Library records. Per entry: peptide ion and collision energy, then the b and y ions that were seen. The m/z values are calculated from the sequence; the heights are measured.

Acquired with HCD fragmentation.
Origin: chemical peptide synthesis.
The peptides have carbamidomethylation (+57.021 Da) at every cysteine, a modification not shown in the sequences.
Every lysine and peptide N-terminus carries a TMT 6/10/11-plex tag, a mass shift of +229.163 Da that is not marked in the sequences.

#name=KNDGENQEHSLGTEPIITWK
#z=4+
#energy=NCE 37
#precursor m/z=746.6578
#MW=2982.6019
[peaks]
peak 281.681 / 2 (y2^2)
peak 294.218 / 1 (b1^2)
peak 332.205 / 2 (y3^2)
peak 376.276 / 66 (y1)
peak 408.753 / 29 (b3^2)
peak 437.263 / 1 (b4^2)
peak 493.815 / 3 (y6^2)
peak 501.785 / 10 (b5^2)
peak 504.260 / 43 (b9^3)
peak 533.271 / 53 (b10^3)
peak 558.806 / 11 (b6^2)
peak 562.355 / 67 (y2)
peak 570.965 / 10 (b11^3)
peak 587.428 / 2 (b1)
peak 589.972 / 27 (b12^3)
peak 622.835 / 31 (b7^2)
peak 623.342 / 16 (y14^3)
peak 623.655 / 7 (b13^3)
peak 663.403 / 96 (y3)
peak 666.669 / 19 (b14^3)
peak 687.357 / 100 (b8^2)
peak 699.020 / 22 (b15^3)
peak 736.715 / 2 (b16^3)
peak 755.886 / 32 (b9^2)
peak 776.487 / 50 (y4)
peak 799.402 / 22 (b10^2)
peak 816.498 / 14 (b3)
peak 855.944 / 12 (b11^2)
peak 870.480 / 2 (y13^2)
peak 884.455 / 15 (b12^2)
peak 889.571 / 9 (y5)
peak 934.979 / 5 (b13^2)
peak 986.624 / 29 (y6)
peak 999.500 / 18 (b14^2)
peak 1002.562 / 3 (b5)
peak 1048.026 / 5 (b15^2)
peak 1104.568 / 3 (b16^2)
peak 1115.666 / 3 (y7)
peak 1116.605 / 4 (b6)
peak 1244.664 / 3 (b7)
peak 1273.735 / 3 (y9)
peak 1373.706 / 7 (b8)

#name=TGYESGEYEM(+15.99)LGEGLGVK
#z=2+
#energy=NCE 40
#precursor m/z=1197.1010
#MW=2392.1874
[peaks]
peak 331.218 / 34 (b1)
peak 376.276 / 100 (y1)
peak 388.239 / 35 (b2)
peak 475.344 / 22 (y2)
peak 532.366 / 60 (y3)
peak 551.303 / 39 (b3)
peak 645.450 / 14 (y4)
peak 680.345 / 55 (b4)
peak 702.471 / 48 (y5)
peak 767.377 / 25 (b5)
peak 824.399 / 23 (b6)
peak 831.514 / 13 (y6)
peak 888.535 / 38 (y7)
peak 953.441 / 75 (b7)
peak 1001.619 / 18 (y8)
peak 1116.505 / 36 (b8)
peak 1245.547 / 55 (b9)

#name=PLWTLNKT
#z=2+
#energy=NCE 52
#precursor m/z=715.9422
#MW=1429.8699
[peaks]
peak 327.223 / 18 (b1)
peak 440.307 / 100 (b2)
peak 477.323 / 14 (y2)
peak 591.366 / 13 (y3)
peak 626.386 / 42 (b3)
peak 704.450 / 15 (y4)
peak 727.434 / 17 (b4)
peak 805.498 / 8 (y5)
peak 840.518 / 6 (b5)

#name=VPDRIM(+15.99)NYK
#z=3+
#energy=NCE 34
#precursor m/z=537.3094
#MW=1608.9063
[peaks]
peak 270.173 / 2 (y2^2)
peak 329.239 / 100 (b1)
peak 349.213 / 31 (b4^2)
peak 376.276 / 42 (y1)
peak 400.712 / 5 (y4^2)
peak 405.755 / 3 (b5^2)
peak 457.254 / 1 (y5^2)
peak 479.273 / 2 (b6^2)
peak 535.305 / 42 (y6^2)
peak 536.295 / 10 (b7^2)
peak 539.339 / 30 (y2)
peak 541.318 / 42 (b3)
peak 617.826 / 3 (b8^2)
peak 641.345 / 52 (y8^2)
peak 653.382 / 25 (y3)
peak 697.419 / 3 (b4)
peak 800.417 / 3 (y4)

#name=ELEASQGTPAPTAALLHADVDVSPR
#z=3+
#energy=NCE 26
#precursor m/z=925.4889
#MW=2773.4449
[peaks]
peak 175.119 / 3 (y1)
peak 272.172 / 8 (y2)
peak 359.204 / 22 (y3)
peak 458.272 / 89 (y4)
peak 472.297 / 7 (b2)
peak 498.249 / 60 (y9^2)
peak 554.791 / 27 (y10^2)
peak 573.299 / 10 (y5)
peak 601.339 / 15 (b3)
peak 611.333 / 13 (y11^2)
peak 646.852 / 11 (y12^2)
peak 672.377 / 40 (b4)
peak 682.370 / 8 (y13^2)
peak 732.894 / 33 (y14^2)
peak 759.409 / 17 (b5)
peak 781.420 / 87 (y15^2)
peak 787.394 / 27 (y7)
peak 858.432 / 65 (y8)
peak 865.465 / 100 (y17^2)
peak 887.467 / 19 (b6)
peak 915.989 / 6 (y18^2)
peak 944.489 / 27 (b7)
peak 959.018 / 43 (b17^2)
peak 994.536 / 22 (b18^2)
peak 995.490 / 94 (y9)
peak 1045.536 / 96 (b8)
peak 1052.045 / 26 (y21^2)
peak 1087.564 / 6 (y22^2)
peak 1108.575 / 36 (y10)
peak 1152.085 / 3 (y23^2)
peak 1159.097 / 55 (b21^2)
peak 1208.627 / 13 (y24^2)
peak 1213.626 / 48 (b10)
peak 1221.659 / 18 (y11)
peak 1252.147 / 8 (b23^2)
peak 1292.696 / 14 (y12)
peak 1310.679 / 4 (b11)
peak 1363.733 / 5 (y13)
peak 1561.833 / 17 (y15)
peak 1729.923 / 5 (y17)
peak 1779.969 / 5 (b16)

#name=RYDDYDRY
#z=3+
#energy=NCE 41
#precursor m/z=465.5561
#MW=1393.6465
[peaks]
peak 182.081 / 11 (y1)
peak 193.639 / 25 (b1^2)
peak 332.684 / 83 (b3^2)
peak 338.182 / 53 (y2)
peak 386.271 / 7 (b1)
peak 390.198 / 100 (b4^2)
peak 453.209 / 96 (y3)
peak 471.730 / 7 (b5^2)
peak 529.243 / 41 (b6^2)
peak 549.335 / 3 (b2)
peak 616.273 / 38 (y4)
peak 664.362 / 3 (b3)
peak 731.299 / 19 (y5)
peak 779.389 / 6 (b4)
peak 846.326 / 18 (y6)
peak 1009.390 / 5 (y7)
peak 1057.479 / 2 (b6)

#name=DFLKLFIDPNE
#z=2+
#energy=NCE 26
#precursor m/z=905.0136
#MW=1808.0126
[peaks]
peak 345.197 / 2 (b1)
peak 359.156 / 10 (y3)
peak 474.183 / 4 (y4)
peak 538.349 / 2 (b5^2)
peak 611.884 / 5 (b6^2)
peak 668.426 / 11 (b7^2)
peak 725.939 / 100 (b8^2)
peak 774.466 / 2 (b9^2)
peak 831.487 / 4 (b10^2)
peak 962.608 / 1 (b4)
peak 1075.692 / 2 (b5)
peak 1222.760 / 1 (b6)
peak 1335.844 / 3 (b7)
peak 1450.871 / 6 (b8)

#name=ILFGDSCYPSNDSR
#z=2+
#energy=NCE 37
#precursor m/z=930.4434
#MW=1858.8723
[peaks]
peak 175.119 / 17 (y1)
peak 262.151 / 100 (y2)
peak 343.254 / 67 (b1)
peak 377.178 / 4 (y3)
peak 456.338 / 40 (b2)
peak 491.221 / 2 (y4)
peak 578.253 / 2 (y5)
peak 603.407 / 14 (b3)
peak 660.428 / 5 (b4)
peak 675.306 / 19 (y6)
peak 775.455 / 28 (b5)
peak 838.369 / 6 (y7)
peak 862.487 / 8 (b6)
peak 998.400 / 4 (y8)
peak 1022.518 / 15 (b7)
peak 1085.432 / 41 (y9)
peak 1185.581 / 7 (b8)
peak 1200.459 / 3 (y10)
peak 1257.480 / 11 (y11)
peak 1404.548 / 13 (y12)
peak 1517.633 / 14 (y13)
peak 1598.736 / 2 (b12)

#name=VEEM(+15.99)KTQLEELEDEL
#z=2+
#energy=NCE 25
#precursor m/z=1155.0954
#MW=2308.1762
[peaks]
peak 329.239 / 7 (b1)
peak 376.171 / 1 (y3)
peak 458.281 / 7 (b2)
peak 587.324 / 7 (b3)
peak 618.298 / 3 (y5)
peak 660.865 / 5 (b7^2)
peak 717.407 / 12 (b8^2)
peak 734.359 / 2 (b4)
peak 747.341 / 3 (y6)
peak 781.929 / 30 (b9^2)
peak 846.450 / 41 (b10^2)
peak 876.383 / 3 (y7)
peak 902.992 / 50 (b11^2)
peak 967.513 / 62 (b12^2)
peak 1025.027 / 100 (b13^2)
peak 1089.548 / 81 (b14^2)
peak 1091.617 / 4 (b5)
peak 1117.526 / 2 (y9)
peak 1192.665 / 3 (b6)
peak 1218.574 / 1 (y10)
peak 1320.723 / 2 (b7)
peak 1433.807 / 3 (b8)
peak 1562.850 / 2 (b9)

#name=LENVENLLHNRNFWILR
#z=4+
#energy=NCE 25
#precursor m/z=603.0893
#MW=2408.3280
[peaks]
peak 175.119 / 9 (y1)
peak 521.293 / 18 (b11^3)
peak 532.635 / 18 (y12^3)
peak 559.815 / 18 (y8^2)
peak 575.650 / 9 (y13^3)
peak 586.340 / 73 (b3)
peak 608.672 / 9 (y14^3)
peak 628.344 / 55 (y9^2)
peak 684.886 / 64 (y10^2)
peak 685.408 / 100 (b4)
peak 741.428 / 18 (y11^2)
peak 798.450 / 64 (y12^2)
peak 814.451 / 27 (b5)
peak 862.971 / 36 (y13^2)
peak 928.494 / 27 (b6)
peak 1041.578 / 9 (b7)